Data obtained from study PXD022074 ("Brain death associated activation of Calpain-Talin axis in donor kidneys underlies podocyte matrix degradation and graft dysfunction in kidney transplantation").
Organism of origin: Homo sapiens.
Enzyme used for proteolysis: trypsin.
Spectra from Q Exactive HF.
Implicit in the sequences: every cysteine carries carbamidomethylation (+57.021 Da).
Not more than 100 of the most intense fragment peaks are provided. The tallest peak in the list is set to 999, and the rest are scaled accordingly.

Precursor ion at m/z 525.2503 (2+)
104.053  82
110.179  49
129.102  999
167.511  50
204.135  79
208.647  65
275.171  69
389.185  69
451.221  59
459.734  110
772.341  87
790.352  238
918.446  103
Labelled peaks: 204.135 -> y2 +GK, 275.171 -> y3 +A, 790.352 -> y7, 918.446 -> y8 +K, 459.734 -> y8^2, 389.185 -> b3 +MKE, 129.102 -> y1-H2O, 772.341 -> y7-H2O, 451.221 -> y8-NH3^2, 104.053 -> imm(M)
Rank 1: MKEEEQAGK (99%)
Theoretical neutral mass: 1048.4859 Da
Mass error: +0.1 ppm
Intensity explained: 92%
Bond coverage: 5 of 8
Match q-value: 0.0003
Neutral mass: 1048.486 Da
Stretches of unproven order: E4-Q6, G8-K9